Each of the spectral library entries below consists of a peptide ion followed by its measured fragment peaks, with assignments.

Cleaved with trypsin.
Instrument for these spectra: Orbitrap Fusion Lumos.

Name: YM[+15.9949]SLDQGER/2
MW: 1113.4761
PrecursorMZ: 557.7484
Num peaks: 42
110.071 9
113.501 5
120.081 5
129.067 6
129.103 25
136.076 47 imm(Y)
147.114 14
152.057 17
158.094 6 y1-NH3
166.051 6
169.062 7
175.120 28 y1
186.088 13 int. QG
201.124 7 int. SL
219.114 14
230.082 67
244.167 18
246.156 15
247.109 10 b2-CH4SO
295.359 7
297.120 9
299.176 10
311.107 22 b2
317.219 9
361.186 11 y3
400.717 14
412.258 11
418.223 8
456.252 8
467.705 10 y8-NH3²⁺
472.225 8 y4-NH3
489.246 30 y4
525.747 20 precursor-CH4SO²⁺
604.272 24 y5
703.376 8
717.365 15 y6
786.381 9 y7-H2O
800.429 51
804.388 100 y7
951.429 12 y8
952.449 9
1014.484 11
How sure: very strong, 99%